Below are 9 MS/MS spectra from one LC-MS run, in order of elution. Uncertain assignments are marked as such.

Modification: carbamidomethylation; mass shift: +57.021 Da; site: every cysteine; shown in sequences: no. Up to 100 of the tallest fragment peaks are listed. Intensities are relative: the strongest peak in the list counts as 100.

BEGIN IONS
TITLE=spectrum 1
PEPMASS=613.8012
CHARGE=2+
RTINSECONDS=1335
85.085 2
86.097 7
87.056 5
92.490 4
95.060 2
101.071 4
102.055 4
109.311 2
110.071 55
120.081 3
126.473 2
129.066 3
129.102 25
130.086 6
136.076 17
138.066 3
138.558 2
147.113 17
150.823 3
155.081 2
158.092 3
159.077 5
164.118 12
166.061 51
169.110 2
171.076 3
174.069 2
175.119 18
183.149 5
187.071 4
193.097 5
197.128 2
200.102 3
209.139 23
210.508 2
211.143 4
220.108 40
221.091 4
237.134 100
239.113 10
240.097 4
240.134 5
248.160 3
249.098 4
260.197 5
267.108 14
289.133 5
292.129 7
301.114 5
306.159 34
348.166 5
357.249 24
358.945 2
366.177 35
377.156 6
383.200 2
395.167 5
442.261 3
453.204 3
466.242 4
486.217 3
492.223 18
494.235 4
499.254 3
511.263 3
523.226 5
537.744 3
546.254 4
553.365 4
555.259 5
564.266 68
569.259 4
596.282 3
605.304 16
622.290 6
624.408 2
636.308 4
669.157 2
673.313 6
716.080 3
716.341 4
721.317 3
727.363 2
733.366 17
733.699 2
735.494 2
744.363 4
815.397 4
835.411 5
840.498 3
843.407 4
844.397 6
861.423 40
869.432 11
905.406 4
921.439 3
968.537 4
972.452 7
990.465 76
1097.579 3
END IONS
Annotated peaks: 237.134 b2; 990.465 y8; 564.266 y9(2+); 110.071 imm H; 861.423 y7; 366.177 b3; 306.159 y2; 209.139 a2; 175.119 y1; 492.223 y4; 733.366 y6; 605.304 y5; 267.108 internal-HE; 239.113 internal-HE-CO; 86.097 imm L/I; 972.452 y8-H2O; 844.397 y7-NH3; 622.290 b5; 377.156 internal-HEQ-H2O; 348.166 b3-H2O; 555.259 y9-H2O(2+); 289.133 y2-NH3; 395.167 internal-HEQ; 523.226 internal-HEQQ; 159.077 internal-GE-CO; 249.098 internal-HE-H2O; 716.341 y6-NH3; 102.055 imm E; 494.235 b4; 187.071 internal-GE; 843.407 y7-H2O; 466.242 a4; 101.071 imm Q; 499.254 internal-EQQL; 921.439 b8; 158.092 y1-NH3
Match: VHEQQLGEMR
ID confidence: 99%
Mods: none; Error: +0.4 ppm; Bond coverage: 8 of 9

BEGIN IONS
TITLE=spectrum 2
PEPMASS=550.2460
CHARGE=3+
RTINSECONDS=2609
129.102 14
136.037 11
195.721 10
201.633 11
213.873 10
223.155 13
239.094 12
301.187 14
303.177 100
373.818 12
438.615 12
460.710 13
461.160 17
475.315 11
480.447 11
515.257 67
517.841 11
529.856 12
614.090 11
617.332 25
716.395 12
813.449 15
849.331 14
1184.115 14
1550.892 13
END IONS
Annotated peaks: 303.177 y2; 515.257 y4; 461.160 internal-CYH; 849.331 b7
Match: ICYHMGSVADPDQR
ID confidence: 60%

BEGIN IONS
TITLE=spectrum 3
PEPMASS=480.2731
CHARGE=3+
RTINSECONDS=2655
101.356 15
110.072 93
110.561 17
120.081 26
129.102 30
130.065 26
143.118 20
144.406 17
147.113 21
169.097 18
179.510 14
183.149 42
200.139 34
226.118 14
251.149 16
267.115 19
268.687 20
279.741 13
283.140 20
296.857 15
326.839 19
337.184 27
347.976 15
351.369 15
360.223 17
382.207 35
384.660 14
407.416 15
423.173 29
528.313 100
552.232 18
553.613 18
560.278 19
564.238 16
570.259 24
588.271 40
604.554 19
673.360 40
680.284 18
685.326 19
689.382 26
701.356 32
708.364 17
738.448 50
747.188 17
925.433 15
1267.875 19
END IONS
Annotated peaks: 528.313 y6; 738.448 y8; 673.360 a6; 588.271 b5; 382.207 internal-PAGGV; 701.356 b6; 129.102 y1-H2O; 570.259 b5-H2O; 147.113 y1; 283.140 internal-PAGG; 560.278 a5; 360.223 y4; 226.118 internal-PAG
Match: SQRDTIPIPAGGVK
ID confidence: 90%
Mods: none; Error: +2.4 ppm; Bond coverage: 5 of 13

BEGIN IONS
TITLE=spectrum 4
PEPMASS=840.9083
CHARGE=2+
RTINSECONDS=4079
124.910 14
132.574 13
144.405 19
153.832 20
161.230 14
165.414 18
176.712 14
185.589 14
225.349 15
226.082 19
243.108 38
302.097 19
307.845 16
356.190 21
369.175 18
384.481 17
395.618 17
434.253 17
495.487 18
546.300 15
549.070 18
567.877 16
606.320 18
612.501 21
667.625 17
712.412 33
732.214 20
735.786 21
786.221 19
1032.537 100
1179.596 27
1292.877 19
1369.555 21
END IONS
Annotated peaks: 1032.537 y11; 1179.596 y12; 302.097 b3; 434.253 y4
Match: EDGISFPSASAQGSTVK
ID confidence: 90%
Mods: none; Error: +1.1 ppm; Bond coverage: 4 of 16

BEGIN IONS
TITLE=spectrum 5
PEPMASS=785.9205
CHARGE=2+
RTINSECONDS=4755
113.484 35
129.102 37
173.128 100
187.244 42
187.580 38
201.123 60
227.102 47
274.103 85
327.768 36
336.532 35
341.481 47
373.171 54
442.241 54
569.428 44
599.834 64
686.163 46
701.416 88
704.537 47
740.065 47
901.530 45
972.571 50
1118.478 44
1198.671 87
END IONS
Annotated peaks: 173.128 a2; 701.416 y7; 1198.671 y12; 274.103 internal-TGD; 599.834 y12(2+); 201.123 b2; 373.171 b4; 972.571 y10; 227.102 internal-PE; 901.530 y9; 129.102 y1-H2O
Match: VTGDPEATVGLVAVDK
ID confidence: 90%
Mods: none; Error: +0.9 ppm; Bond coverage: 5 of 15

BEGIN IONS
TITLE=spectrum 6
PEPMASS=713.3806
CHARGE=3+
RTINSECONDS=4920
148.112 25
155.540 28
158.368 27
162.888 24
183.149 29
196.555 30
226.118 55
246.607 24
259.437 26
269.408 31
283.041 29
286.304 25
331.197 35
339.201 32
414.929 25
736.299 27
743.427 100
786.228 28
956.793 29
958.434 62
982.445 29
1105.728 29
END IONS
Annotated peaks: 743.427 y7; 958.434 b8; 331.197 y3; 339.201 b3-H2O
Match: KVEEDEEVPQLVPITTPSK
ID confidence: 60%

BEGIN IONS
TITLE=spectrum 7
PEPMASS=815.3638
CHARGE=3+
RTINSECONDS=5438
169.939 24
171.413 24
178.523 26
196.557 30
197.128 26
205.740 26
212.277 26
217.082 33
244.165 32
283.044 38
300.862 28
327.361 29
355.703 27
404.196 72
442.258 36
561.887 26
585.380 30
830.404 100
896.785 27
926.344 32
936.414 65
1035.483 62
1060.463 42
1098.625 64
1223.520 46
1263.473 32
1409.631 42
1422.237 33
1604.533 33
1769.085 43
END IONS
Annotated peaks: 830.404 y7; 404.196 y3; 936.414 b8; 1035.483 b9; 1223.520 y10; 1060.463 y9; 217.082 a2; 244.165 y2
Match: DEQGQIHQVWYDDPESICPK
ID confidence: 90%
Mods: only the fixed ones; Error: -2.2 ppm; Bond coverage: 7 of 19

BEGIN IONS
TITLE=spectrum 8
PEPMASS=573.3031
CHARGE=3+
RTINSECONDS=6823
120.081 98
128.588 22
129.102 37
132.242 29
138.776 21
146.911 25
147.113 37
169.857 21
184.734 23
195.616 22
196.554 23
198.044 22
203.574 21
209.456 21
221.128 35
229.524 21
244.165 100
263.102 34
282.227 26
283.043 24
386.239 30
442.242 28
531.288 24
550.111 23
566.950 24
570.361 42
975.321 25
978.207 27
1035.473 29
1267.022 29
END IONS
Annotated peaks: 244.165 y2; 120.081 imm F; 570.361 y6; 129.102 y1-H2O; 147.113 y1; 386.239 y4
Match: AGGQVMTFDQLALAAPK
ID confidence: 90%
Mods: none; Error: +0.3 ppm; Bond coverage: 4 of 16

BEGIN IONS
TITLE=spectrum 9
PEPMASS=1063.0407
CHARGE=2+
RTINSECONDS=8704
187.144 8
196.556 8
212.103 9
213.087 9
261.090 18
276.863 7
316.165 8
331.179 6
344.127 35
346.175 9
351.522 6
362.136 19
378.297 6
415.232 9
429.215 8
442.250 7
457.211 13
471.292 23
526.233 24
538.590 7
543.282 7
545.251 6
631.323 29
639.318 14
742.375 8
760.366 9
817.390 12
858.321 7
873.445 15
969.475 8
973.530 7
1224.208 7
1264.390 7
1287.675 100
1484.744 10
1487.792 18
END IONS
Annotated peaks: 1287.675 y11; 344.127 b3-H2O; 631.323 y5; 471.292 y4; 362.136 b3; 261.090 b2; 1487.792 y13; 873.445 y7; 457.211 b4-H2O; 212.103 internal-PN; 760.366 y6; 415.232 internal-PFAV; 316.165 internal-PFA
Match: METLYSIPFAVLECPNIK
ID confidence: 90%
Mods: only the fixed ones; Error: +1.6 ppm; Bond coverage: 8 of 17

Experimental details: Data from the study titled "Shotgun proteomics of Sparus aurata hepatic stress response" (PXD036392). The biological source of the sample is Sparus aurata. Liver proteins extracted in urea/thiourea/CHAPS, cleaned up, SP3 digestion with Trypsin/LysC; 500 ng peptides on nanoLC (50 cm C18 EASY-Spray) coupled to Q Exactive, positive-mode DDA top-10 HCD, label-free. The digestion used trypsin. Data acquired on Q Exactive.